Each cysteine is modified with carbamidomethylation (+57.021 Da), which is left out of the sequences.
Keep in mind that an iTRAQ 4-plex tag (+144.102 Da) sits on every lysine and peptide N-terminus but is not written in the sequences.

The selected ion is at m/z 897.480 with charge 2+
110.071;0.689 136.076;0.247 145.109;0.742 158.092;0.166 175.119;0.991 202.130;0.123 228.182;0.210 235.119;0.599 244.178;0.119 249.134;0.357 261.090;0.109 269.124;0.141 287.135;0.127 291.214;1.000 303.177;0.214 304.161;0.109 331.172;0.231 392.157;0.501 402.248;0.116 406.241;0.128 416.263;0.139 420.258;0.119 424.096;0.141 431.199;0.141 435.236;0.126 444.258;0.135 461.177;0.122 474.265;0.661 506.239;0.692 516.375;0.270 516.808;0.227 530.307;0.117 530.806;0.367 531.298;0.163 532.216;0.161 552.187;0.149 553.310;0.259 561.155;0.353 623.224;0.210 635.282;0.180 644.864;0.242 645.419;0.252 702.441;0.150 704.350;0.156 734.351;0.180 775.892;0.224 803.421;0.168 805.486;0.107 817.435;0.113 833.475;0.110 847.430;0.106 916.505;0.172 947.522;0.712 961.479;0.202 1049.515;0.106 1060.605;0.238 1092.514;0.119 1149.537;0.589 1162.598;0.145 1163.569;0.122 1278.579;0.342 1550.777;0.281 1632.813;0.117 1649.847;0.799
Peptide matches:
1) VKEGMNIVEAMER (prob. 99%)
PTMs: only the fixed ones
Intensity explained: 50%
Cleavages seen: 11 of 12
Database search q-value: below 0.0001
Species: Mus musculus
Residues whose order the peaks leave open: A10-M11
Peak labels:
mz,ion
145.109,tag ion
158.092,y1-NH3+
175.119,y1+
244.178,b1+
261.090,internal-ME
287.135,y2-NH3+
304.161,y2+
402.248,internal-KE
431.199,internal-VEAM
474.265,b6++
506.239,y4+
516.375,b2+
530.806,b7++
635.282,y5+
644.864,b9++
645.419,b3+
702.441,b4+
734.351,y6+
775.892,y12++
805.486,a5+
833.475,b5+
847.430,y7+
947.522,b6+
961.479,y8+
1060.605,b7+
1092.514,y9+
1149.537,y10+
1278.579,y11+
1550.777,y12+

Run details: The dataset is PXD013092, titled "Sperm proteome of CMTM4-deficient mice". Organism of origin: Mus musculus. Experimental condition: material: sperm; itraq mix: Cmtm4 knockout and wild type. Peptides were produced with trypsin as the protease. The instrument used was Q Exactive.